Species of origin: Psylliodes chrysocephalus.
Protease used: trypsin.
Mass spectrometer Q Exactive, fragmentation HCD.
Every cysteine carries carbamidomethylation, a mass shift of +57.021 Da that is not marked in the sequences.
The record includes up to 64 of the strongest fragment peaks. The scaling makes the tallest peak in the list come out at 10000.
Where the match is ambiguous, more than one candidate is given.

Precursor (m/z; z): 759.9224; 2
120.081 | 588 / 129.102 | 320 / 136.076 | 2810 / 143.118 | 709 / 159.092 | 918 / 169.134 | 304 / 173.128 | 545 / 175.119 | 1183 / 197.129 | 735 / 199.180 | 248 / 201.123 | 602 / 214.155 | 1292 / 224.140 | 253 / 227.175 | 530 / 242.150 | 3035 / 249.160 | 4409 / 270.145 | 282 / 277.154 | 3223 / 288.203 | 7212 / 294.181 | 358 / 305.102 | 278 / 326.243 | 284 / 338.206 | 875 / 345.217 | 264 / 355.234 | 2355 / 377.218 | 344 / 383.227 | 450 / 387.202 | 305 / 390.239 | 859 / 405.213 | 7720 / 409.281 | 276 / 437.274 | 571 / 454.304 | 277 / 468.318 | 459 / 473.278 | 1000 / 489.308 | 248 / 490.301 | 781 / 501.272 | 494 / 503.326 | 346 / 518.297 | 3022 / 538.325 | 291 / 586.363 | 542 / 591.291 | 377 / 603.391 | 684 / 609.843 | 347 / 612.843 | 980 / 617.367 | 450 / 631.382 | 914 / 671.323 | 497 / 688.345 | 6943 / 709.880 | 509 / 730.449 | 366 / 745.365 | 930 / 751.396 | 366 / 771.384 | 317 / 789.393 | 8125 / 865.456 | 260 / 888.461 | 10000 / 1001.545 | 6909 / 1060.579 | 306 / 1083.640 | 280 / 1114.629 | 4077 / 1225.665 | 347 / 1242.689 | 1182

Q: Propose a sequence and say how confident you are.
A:
1. YLQLLVTPGMDIR (prob. 0.99)

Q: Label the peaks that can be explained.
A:
| m/z | ion |
|---|---|
| 136.08 | immonium Y |
| 173.13 | int VT-CO |
| 175.12 | y1 |
| 199.18 | int LL-CO |
| 201.12 | int VT |
| 214.16 | int LQ-CO |
| 227.18 | int LL |
| 242.15 | int LQ |
| 249.16 | a2 |
| 277.15 | b2 |
| 288.20 | y2 |
| 326.24 | int LLV |
| 355.23 | int LQL |
| 377.22 | a3 |
| 387.20 | b3-H2O |
| 405.21 | b3 |
| 454.30 | int QLLV |
| 468.32 | int LQLL |
| 490.30 | a4 |
| 501.27 | y9²⁺ |
| 518.30 | b4 |
| 591.29 | y5 |
| 612.84 | y11-H2O²⁺ |
| 631.38 | b5 |
| 671.32 | y6-NH3 |
| 688.35 | y6 |
| 730.45 | b6 |
| 771.38 | y7-H2O |
| 789.39 | y7 |
| 888.46 | y8 |
| 1001.55 | y9 |
| 1114.63 | y10 |
| 1225.67 | y11-NH3 |
| 1242.69 | y11 |

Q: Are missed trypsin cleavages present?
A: Missed cleavages: none.

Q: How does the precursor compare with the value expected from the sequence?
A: Calc. m/z 759.9211, error +1.8 ppm.

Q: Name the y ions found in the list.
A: y1, y2, y5, y6, y7, y8, y9, y10 and y11.